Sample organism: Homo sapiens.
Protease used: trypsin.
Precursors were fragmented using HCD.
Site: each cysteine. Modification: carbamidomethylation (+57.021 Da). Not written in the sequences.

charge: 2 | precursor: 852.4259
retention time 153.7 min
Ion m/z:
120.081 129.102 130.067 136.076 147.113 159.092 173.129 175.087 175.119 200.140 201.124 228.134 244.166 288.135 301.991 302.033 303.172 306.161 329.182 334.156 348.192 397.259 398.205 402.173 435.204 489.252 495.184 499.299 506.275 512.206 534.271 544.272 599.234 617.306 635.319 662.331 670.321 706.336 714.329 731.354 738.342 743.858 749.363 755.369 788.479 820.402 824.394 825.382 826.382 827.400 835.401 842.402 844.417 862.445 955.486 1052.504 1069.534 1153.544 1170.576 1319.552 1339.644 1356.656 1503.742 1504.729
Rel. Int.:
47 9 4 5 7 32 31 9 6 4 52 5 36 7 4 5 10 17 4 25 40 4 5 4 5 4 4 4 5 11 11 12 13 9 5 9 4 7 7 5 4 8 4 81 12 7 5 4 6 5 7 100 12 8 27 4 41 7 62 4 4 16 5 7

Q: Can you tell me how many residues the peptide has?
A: 16 residues.

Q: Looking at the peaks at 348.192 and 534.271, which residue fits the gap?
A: The two peaks differ by 186.079; this matches tryptophan (W), residue mass 186.079.

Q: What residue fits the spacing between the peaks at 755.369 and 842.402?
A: Gap of 87.033 observed, consistent with residue mass 87.032 for serine (S).

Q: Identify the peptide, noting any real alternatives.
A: SIFWTNLSPNGGGEPK, 99%

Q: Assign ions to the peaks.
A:
* 842.402 = y9
* 755.369 = y8
* 1170.576 = y12
* 201.124 = b2
* 120.081 = immonium F
* 1069.534 = y11
* 348.192 = b3
* 244.166 = y2
* 159.092 = immonium W
* 173.129 = a2
* 955.486 = y10
* 334.156 = internal-FW
* 306.161 = internal-FW-CO
* 1356.656 = y13
* 544.272 = y6
* 534.271 = b4
* 617.306 = b5-H2O
* 129.102 = y1-H2O
* 862.445 = b7
* 743.858 = y14-NH3(2+)
* 147.113 = y1
* 288.135 = internal-WT
* 1153.544 = y12-NH3
* 824.394 = y9-H2O
* 635.319 = b5
* 506.275 = a4
* 228.134 = internal-NL
* 731.354 = b6-H2O
* 435.204 = internal-FWT
* 329.182 = internal-TNL
* 1052.504 = y11-NH3
* 738.342 = y8-NH3
* 825.382 = y9-NH3
* 749.363 = b6
* 670.321 = y13-NH3(2+)
* 200.140 = internal-NL-CO

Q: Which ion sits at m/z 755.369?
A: The ion observed at m/z 755.369 is y8. It represents the last 8 residues (PNGGGEPK), charge 1+.

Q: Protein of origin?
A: Superoxide dismutase [Mn], mitochondrial (SOD2, P04179), residues 99 to 114.

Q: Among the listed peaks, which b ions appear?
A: b2, b3, b4, b5, b6 and b7.